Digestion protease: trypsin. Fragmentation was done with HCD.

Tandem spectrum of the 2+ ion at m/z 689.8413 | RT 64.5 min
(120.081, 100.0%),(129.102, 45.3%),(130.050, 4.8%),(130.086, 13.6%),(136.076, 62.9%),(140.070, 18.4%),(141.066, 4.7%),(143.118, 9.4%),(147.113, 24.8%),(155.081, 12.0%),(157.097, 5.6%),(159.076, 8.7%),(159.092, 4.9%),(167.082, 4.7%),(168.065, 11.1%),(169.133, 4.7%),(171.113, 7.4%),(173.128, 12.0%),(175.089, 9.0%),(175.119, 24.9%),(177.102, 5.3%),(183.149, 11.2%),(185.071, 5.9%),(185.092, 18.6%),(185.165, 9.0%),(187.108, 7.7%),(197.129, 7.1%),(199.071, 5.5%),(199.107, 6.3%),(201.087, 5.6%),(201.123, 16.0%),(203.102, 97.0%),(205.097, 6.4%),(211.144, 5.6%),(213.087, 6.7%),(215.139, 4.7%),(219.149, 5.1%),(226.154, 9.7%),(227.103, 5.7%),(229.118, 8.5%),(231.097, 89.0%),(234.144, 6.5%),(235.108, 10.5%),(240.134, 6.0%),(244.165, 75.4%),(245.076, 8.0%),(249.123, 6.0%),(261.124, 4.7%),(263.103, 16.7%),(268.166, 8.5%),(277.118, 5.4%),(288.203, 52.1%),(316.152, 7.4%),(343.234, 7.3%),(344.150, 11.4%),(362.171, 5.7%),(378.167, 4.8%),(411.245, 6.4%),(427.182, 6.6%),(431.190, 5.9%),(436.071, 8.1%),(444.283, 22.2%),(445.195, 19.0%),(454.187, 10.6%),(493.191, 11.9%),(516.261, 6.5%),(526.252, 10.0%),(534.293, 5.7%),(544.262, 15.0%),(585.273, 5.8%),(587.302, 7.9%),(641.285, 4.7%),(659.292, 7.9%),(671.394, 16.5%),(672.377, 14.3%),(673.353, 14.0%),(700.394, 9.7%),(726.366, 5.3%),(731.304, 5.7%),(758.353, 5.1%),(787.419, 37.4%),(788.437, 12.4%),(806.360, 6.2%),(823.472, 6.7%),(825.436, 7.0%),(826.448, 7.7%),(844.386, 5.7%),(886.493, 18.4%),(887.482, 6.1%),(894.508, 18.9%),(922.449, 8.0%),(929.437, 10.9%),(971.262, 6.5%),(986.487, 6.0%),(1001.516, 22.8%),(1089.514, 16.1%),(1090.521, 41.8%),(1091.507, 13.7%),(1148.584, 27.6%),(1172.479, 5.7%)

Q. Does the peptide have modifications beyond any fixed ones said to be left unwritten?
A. No modification to report.

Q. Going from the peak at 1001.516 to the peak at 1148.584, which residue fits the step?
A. Observed difference: 147.068. Matching residue: phenylalanine (F). Residue mass: 147.068.

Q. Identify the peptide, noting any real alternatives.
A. TEFDVSLDEVPK
Confidence: 0.99

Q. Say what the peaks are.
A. 120.08 [Imm-F] | 129.10 [y1-H2O] | 130.09 [y1-NH3] | 147.11 [y1] | 203.10 [a2] | 213.09 [b2-H2O] | 226.15 [y2-H2O] | 231.10 [b2] | 244.17 [y2] | 316.15 [int SLD] | 343.23 [y3] | 362.17 [int FDV] | 378.17 [b3] | 445.20 [int SLDE] | 493.19 [b4] | 587.30 [y5] | 700.39 [y6] | 787.42 [y7] | 886.49 [y8] | 1001.52 [y9] | 1148.58 [y10]

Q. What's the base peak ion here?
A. The peak at m/z 120.081 is Imm-F: the immonium ion of phenylalanine.

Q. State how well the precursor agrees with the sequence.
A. The m/z calculates to 689.8405, so the error is +1.2 ppm.

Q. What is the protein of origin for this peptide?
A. Large ribosomal subunit protein bL12c (rpl12, A0A0R6M2M9, Undaria pinnatifida), residues 61 to 72 (other genes whose proteins hold it: 1).